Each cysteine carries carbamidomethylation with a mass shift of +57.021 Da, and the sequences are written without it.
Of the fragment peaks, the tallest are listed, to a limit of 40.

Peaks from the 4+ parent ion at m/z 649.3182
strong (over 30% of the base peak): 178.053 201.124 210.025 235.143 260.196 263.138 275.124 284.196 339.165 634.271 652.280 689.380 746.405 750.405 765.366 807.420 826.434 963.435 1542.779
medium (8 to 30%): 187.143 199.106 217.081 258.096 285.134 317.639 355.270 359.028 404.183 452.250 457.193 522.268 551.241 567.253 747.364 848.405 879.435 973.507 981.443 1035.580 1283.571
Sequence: HHFETLTDAPTEELFHGSLGDIK (fairly confident)
Molecular formula: C116H172N30O38; Calculated mass: 2593.2449 Da; Precursor error: -0.5 ppm; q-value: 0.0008; Measured neutral mass: 2593.244 Da
Peak labels:
260.20 → y2
689.38 → y7
826.43 → y8
973.51 → y9
1542.78 → y14
807.42 → y15 2+
275.12 → b2
551.24 → b4
652.28 → b5
765.37 → b6
981.44 → b8
404.18 → b3-H2O
634.27 → b5-H2O
317.64 → b5-H2O 2+
747.36 → b6-H2O
848.41 → b7-H2O
963.44 → b8-H2O
199.11 → internal PT
201.12 → internal SL
217.08 → internal TD
285.13 → internal HF
457.19 → internal PTEE

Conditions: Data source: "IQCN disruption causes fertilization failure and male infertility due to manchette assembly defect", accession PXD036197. Taxonomy: Mus musculus. Sample conditions: strain: C57BL/6J; material: testis; time: 8 weeks of age; extract: calmodulin immunoprecipitation eluate. Protease: trypsin. Mass spectrometer used: Q Exactive HF. Where isotope peaks gave a fragment's charge, it was converted to its singly charged m/z.